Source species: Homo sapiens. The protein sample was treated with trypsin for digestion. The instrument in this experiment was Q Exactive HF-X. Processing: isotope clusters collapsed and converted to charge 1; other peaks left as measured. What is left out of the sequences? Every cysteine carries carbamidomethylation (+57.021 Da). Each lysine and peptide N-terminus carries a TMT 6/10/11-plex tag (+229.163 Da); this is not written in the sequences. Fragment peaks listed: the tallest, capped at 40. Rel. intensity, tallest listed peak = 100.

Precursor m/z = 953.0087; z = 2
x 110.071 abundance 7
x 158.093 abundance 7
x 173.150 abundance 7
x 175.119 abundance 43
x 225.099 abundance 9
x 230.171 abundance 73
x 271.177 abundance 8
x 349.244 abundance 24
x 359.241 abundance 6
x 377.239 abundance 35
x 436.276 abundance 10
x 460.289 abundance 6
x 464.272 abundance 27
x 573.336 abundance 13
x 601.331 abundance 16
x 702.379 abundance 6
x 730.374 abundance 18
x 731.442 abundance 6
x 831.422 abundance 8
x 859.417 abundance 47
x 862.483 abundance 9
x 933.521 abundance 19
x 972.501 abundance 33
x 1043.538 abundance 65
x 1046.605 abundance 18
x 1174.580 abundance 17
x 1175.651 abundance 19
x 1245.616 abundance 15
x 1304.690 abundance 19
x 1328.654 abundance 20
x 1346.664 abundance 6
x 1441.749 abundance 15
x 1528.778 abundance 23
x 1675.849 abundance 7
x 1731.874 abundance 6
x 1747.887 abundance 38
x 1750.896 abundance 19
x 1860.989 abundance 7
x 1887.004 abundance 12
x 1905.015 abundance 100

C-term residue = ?
Arginine [R].

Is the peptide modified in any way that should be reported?
No, nothing to report.

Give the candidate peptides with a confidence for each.
  FSHEEIAMATVTALR | high

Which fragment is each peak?
H immonium: 110.071
y1-NH3: 158.093
y1: 175.119
int SH: 225.099
intact tag: 230.171
y2-NH3: 271.177
a1: 349.244
y3: 359.241
b1: 377.239
a2: 436.276
y4: 460.289
b2: 464.272
a3: 573.336
b3: 601.331
a4: 702.379
b4: 730.374
y7: 731.442
a5: 831.422
b5: 859.417
y8: 862.483
y9: 933.521
b6: 972.501
b7: 1043.538
y10: 1046.605
b8: 1174.580
y11: 1175.651
b9: 1245.616
y12: 1304.690
b10-H2O: 1328.654
b10: 1346.664
y13: 1441.749
y14: 1528.778
prec: 1905.015

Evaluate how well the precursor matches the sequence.
m/z (calc) = 953.0087; error = 0.0 ppm.

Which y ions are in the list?
y1, y3, y4, y7, y8, y9, y10, y11, y12, y13 and y14.

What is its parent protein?
Fructose-bisphosphate aldolase A (ALDOA, P04075), residues 244 to 258.

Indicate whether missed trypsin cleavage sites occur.
Zero missed sites.